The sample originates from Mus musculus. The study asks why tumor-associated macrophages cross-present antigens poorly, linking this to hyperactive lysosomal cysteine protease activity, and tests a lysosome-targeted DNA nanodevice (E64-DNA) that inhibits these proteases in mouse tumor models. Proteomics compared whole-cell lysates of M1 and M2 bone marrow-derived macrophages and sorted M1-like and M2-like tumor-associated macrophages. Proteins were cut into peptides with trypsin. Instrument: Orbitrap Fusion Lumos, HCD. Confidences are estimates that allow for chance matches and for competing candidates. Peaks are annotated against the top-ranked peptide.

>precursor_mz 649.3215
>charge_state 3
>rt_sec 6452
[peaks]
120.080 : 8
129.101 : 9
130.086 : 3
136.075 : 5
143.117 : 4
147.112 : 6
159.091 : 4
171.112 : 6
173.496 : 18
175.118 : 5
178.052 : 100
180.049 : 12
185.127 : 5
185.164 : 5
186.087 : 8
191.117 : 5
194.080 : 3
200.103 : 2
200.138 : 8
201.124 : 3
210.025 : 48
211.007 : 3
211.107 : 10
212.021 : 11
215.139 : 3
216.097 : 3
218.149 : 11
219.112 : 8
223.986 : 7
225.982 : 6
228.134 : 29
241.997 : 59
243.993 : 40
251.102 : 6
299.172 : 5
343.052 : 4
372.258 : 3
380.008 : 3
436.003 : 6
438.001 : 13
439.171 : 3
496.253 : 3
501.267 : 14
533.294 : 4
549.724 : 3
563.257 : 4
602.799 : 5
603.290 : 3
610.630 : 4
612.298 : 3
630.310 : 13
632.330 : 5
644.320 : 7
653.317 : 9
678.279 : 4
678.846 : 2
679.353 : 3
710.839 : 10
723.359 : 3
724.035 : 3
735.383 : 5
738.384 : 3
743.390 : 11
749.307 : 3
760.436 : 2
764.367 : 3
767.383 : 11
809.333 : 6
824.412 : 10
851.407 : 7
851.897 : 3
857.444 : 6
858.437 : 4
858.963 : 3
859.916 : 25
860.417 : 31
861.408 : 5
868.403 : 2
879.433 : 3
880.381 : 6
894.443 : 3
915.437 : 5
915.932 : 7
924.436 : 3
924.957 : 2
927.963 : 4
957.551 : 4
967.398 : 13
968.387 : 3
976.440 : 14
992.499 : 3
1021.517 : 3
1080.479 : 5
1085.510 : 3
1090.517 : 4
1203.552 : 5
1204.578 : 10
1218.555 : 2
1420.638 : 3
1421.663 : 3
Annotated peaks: {"y1": 147.11, "y2": 218.15, "y5": 501.27, "y6": 630.31, "y7": 743.39, "y8": 857.44, "y11": 1204.58, "y11^2+": 602.80, "y12^2+": 653.32, "y13": 1420.64, "y13^2+": 710.84, "y14^2+": 767.38, "y16^2+": 859.92, "b2": 228.13, "b3": 299.17, "b9": 976.44, "b11": 1203.55, "y1-H2O": 129.10, "y1-NH3": 130.09, "y2-NH3": 201.12, "y6-H2O": 612.30, "y10-NH3": 1090.52, "y12-H2O^2+": 644.32, "y16-NH3^2+": 851.41, "y17-NH3^2+": 915.44, "b2-NH3": 211.11, "a2": 200.14, "y16^2+ isotope": 860.42, "y17-NH3^2+ isotope": 915.93}
Hits:
1. VQANLDTPDINIEGPEAK with a sodium ion in place of a proton (+21.982 Da); the site is not settled [90%]
Measured neutral mass: 1944.943 Da